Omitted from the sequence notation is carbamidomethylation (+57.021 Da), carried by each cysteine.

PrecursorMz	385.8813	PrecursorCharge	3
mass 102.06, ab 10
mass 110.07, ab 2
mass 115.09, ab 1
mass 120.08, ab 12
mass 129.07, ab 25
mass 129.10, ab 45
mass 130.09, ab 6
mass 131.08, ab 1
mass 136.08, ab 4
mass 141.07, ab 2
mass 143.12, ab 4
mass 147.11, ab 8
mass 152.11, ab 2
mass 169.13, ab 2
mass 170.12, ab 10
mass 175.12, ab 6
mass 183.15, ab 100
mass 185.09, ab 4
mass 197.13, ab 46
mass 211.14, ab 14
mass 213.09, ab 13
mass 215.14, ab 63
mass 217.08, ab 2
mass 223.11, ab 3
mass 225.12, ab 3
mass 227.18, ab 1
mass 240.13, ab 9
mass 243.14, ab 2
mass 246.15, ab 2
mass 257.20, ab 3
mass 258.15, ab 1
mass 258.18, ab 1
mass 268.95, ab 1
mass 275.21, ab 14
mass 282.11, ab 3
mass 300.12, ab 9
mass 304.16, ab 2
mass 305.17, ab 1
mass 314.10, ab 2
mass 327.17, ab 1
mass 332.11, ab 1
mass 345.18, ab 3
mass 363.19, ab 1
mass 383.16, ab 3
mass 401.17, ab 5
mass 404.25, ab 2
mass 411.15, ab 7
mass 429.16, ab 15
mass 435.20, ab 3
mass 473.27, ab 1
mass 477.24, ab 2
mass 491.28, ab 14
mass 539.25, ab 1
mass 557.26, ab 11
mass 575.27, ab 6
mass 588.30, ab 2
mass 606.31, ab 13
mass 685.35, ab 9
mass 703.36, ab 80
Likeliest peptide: EIPIPDSEKK
Probability correct: 99%
Calculated mass: 1154.6183 Da; Precursor mass error: +3.3 ppm; Share of listed intensity explained: 52%; Cleavages seen: 7 of 9
Peaks accounted for:
ion	m/z
y1 +K	147.11
y2 +K	275.21
y3 +E	404.25
y4 +S	491.28
y4^2	246.15
y5 +D	606.31
y6 +P	703.36
y8^3 +PI	305.17
b2 +EI	243.14
y1-H2O	129.10
y1-NH3	130.09
y2-H2O	257.20
y2-NH3	258.18
y4-H2O	473.27
y5-H2O	588.30
y6-H2O	685.35
b2-H2O	225.12
a1	102.06
a2	215.14
internal PDS-H2O	282.11
internal PDS	300.12
internal DSE-H2O	314.10
internal SEK-H2O	327.17
internal DSE	332.11
internal SEK	345.18
internal PDSE	429.16
internal PDSEK	557.26

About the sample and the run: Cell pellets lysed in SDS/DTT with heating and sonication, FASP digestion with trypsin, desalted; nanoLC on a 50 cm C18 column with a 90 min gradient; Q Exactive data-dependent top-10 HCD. The protease used was trypsin. Instrument = Q Exactive.